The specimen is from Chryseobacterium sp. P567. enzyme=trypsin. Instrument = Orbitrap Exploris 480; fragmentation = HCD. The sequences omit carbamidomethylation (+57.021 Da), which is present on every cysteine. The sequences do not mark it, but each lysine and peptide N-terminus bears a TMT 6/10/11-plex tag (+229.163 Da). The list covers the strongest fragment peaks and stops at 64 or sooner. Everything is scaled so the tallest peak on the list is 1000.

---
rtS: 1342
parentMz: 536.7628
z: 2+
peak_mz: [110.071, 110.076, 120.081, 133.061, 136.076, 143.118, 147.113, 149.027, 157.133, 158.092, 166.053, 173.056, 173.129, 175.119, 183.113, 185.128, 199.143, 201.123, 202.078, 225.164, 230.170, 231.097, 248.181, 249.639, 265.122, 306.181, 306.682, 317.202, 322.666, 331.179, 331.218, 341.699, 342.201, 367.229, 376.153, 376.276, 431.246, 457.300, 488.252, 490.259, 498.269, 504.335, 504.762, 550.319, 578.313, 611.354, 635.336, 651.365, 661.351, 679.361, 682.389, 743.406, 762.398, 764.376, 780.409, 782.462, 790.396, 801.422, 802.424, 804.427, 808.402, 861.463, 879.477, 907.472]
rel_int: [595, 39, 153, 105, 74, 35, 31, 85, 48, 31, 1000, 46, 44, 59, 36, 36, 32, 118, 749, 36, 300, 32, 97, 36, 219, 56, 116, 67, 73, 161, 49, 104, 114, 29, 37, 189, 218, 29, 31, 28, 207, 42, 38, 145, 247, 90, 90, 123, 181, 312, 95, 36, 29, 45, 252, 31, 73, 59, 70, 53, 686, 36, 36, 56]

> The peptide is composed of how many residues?
The peptide has 7 residues.

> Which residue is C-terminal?
Methionine, symbol M.

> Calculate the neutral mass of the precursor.
That works out to 1071.511 Da: (m/z − 1.00728) × 2.

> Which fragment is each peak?
- 166.053: y1
- 265.122: y2
- 317.202: b1
- 431.246: b2
- 578.313: b3
- 679.361: b4
- 808.402: b5
- 907.472: b6
- 201.123: y2-64
- 376.153: y3-18
- 661.351: b4-18
- 790.396: b5-18
- 550.319: a3
- 651.365: a4
- 780.409: a5
- 879.477: a6
- 504.762: precursor-64^2+
- 231.097: internal-TE
- 120.081: imm. F
- 230.170: intact tag

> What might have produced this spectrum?
- SNFTEVM[+15.9949]: very strong